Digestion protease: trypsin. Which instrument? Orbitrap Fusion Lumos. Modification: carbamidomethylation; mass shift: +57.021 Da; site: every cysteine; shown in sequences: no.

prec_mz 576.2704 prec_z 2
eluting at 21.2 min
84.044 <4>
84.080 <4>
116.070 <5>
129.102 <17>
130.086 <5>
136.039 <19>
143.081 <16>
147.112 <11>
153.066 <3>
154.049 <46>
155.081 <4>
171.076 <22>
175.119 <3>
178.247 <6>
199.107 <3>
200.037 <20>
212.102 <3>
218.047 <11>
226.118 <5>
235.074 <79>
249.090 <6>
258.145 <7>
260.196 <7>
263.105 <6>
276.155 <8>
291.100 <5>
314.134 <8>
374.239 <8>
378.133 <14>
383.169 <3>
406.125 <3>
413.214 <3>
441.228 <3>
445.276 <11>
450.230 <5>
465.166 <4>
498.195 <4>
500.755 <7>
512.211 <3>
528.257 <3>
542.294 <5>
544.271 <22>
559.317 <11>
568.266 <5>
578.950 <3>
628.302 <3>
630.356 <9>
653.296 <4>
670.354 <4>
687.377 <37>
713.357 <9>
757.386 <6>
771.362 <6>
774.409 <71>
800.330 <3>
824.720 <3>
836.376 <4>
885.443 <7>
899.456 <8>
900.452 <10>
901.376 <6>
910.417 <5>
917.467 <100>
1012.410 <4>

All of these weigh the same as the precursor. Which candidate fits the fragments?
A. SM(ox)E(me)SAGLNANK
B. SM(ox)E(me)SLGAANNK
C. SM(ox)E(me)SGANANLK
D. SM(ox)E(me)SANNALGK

Option C. Matched b and y ions stand at 8 for A, 7 for B, 12 for C and 7 for D.

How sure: 90%
Peak identities:
| m/z | ion |
|---|---|
| 84.080 | Imm-K-NH3 |
| 129.102 | y1-H2O |
| 130.086 | y1-NH3 |
| 147.112 | y1 |
| 171.076 | b2-CH4SO |
| 235.074 | b2 |
| 260.196 | y2 |
| 263.105 | int. M(ox)E(me)-CO |
| 291.100 | int. M(ox)E(me) |
| 314.134 | b3-CH4SO |
| 374.239 | y3 |
| 378.133 | b3 |
| 413.214 | int. NANL |
| 445.276 | y4 |
| 450.230 | y9-H2O 2+ |
| 465.166 | b4 |
| 542.294 | y5-NH3 |
| 544.271 | p-CH4SO 2+ |
| 559.317 | y5 |
| 630.356 | y6 |
| 670.354 | y7-NH3 |
| 687.377 | y7 |
| 757.386 | y8-NH3 |
| 774.409 | y8 |
| 899.456 | y9-H2O |
| 917.467 | y9 |